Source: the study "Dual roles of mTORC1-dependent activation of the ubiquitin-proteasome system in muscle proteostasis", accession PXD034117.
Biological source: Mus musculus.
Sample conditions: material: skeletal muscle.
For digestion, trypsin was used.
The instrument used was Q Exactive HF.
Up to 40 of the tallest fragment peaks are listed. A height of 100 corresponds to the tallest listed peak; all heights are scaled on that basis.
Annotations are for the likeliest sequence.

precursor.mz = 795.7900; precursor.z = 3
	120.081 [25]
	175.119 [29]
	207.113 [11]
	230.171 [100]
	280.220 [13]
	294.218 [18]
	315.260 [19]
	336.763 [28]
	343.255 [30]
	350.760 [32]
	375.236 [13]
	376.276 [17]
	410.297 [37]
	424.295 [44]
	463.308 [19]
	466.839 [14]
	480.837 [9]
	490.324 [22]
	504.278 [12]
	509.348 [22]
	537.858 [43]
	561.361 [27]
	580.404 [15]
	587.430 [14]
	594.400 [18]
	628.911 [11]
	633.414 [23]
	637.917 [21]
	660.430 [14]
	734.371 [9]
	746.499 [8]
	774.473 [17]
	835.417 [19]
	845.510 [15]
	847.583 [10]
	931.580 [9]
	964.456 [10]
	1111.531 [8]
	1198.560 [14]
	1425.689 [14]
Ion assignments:
  175.119 y1
  375.236 y3
  504.278 y4
  734.371 y6
  835.417 y7
  964.456 y8
  1111.531 y9
  1198.560 y10
  1425.689 y13
  587.430 b1
  294.218 b1++
  350.760 b2++
  847.583 b3
  424.295 b3++
  480.837 b4++
  509.348 b5++
  537.858 b6++
  594.400 b7++
  637.917 b8++
  628.911 b8-H2O++
  120.081 Imm-F
  230.171 intact tag
Ranking:
1. (tmt)-K(tmt)LFIGGLSFETTEESLR (almost certain)
Mods: a TMT 6/10/11-plex tag on the N-terminus and a TMT 6/10/11-plex tag on K1; Elemental formula: C103[13C]8H179N23[15N]2O32; Error: +5.2 ppm; Matched intensity: 59%; Cleavages seen: 14 of 16; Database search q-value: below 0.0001; Protein match: Heterogeneous nuclear ribonucleoproteins A2/B1 (Hnrnpa2b1, O88569); Residues: 22-38; Organism: Mus musculus; Measured neutral mass: 2384.348 Da